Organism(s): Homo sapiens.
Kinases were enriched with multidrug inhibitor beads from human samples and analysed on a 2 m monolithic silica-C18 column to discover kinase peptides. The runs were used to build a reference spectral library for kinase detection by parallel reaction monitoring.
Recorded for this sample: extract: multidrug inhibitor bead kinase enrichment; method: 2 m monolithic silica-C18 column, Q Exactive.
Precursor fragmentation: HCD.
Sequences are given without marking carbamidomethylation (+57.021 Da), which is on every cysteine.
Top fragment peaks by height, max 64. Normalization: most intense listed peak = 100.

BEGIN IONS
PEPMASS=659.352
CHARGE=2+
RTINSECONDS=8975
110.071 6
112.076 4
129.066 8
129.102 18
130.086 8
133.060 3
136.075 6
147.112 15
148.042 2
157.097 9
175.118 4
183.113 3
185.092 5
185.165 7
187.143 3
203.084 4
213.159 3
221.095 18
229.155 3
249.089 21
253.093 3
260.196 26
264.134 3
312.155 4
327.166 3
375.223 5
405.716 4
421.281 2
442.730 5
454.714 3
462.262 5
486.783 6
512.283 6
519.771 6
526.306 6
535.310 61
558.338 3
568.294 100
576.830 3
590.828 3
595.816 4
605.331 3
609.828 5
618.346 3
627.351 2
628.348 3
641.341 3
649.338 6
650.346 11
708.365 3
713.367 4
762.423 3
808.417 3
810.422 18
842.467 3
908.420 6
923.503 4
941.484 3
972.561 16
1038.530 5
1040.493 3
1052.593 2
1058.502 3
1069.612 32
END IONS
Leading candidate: M(+15.99)TPPLLHHDLK
Certainty: confident
Theoretical neutral mass: 1316.6911 Da
Matched intensity: 53%
Cleavages seen: 8 of 10
From protein: Receptor-interacting serine/threonine-protein kinase 2 (RIPK2, O43353)
Protein positions: 138-148
Taxon: Homo sapiens
Residues the ladder does not order: M1-T2, P4-L5
Peak assignments:
imm. H	110.071
y1-H2O	129.102
y1-NH3	130.086
y1	147.112
b2-CH4SO	185.092
a2	221.095
b2	249.089
int. HD	253.093
y2	260.196
y3	375.223
int. PPLL	421.281
y8^2	486.783
y4	512.283
y9-H2O^2	526.306
y9^2	535.310
int. PPLLH	558.338
y10-H2O^2	576.830
p-CH4SO^2	627.351
y5	649.338
p-H2O^2	650.346
int. PLLHHD	713.367
y6	762.423
y8	972.561
b9-H2O	1040.493
y9-NH3	1052.593
b9	1058.502
y9	1069.612